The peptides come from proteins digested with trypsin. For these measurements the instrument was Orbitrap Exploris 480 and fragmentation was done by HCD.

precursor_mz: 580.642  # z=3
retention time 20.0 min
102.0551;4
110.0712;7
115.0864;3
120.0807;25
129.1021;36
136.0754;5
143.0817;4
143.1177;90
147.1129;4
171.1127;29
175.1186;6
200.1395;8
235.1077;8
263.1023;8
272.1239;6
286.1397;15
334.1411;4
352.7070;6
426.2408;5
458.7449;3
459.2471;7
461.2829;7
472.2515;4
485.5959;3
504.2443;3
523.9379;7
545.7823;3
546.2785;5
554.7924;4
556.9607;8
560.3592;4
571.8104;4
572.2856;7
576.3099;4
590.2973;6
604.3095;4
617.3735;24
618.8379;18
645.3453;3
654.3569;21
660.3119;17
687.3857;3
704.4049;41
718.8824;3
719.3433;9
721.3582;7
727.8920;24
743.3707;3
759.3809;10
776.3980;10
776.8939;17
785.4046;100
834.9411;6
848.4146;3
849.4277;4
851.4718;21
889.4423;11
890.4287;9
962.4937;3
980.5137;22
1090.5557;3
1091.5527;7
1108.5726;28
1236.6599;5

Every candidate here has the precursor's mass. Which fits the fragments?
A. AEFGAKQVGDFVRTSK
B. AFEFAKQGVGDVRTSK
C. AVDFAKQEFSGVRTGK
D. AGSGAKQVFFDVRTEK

C fits best.

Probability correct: 0.99
Peak assignments:
- E immonium, 102.0551
- F immonium, 120.0807
- y1-H2O, 129.1021
- a2, 143.1177
- y1, 147.1129
- b2, 171.1127
- AK internal, 200.1395
- FS internal, 235.1077
- DF internal, 263.1023
- b3, 286.1397
- DFA internal, 334.1411
- y7^2, 352.7070
- y8^2, 426.2408
- y4, 461.2829
- y13^3, 485.5959
- b5, 504.2443
- y14^3, 523.9379
- y10-H2O^2, 545.7823
- y10-NH3^2, 546.2785
- y10^2, 554.7924
- y15^3, 556.9607
- y6, 617.3735
- y11^2, 618.8379
- y12-H2O^2, 645.3453
- y12^2, 654.3569
- y7, 704.4049
- y13-H2O^2, 718.8824
- y13^2, 727.8920
- b7-NH3, 743.3707
- y14-H2O^2, 776.3980
- y14-NH3^2, 776.8939
- y14^2, 785.4046
- y15^2, 834.9411
- y8, 851.4718
- b8, 889.4423
- y9, 980.5137
- y10-H2O, 1090.5557
- y10-NH3, 1091.5527
- y10, 1108.5726
- y11, 1236.6599
Likely also present: AAEMVGMPEAR (2+), giving b2 143.0817, y1 175.1186, b3 272.1239, y4 472.2515, y6 660.3119, y7 759.3809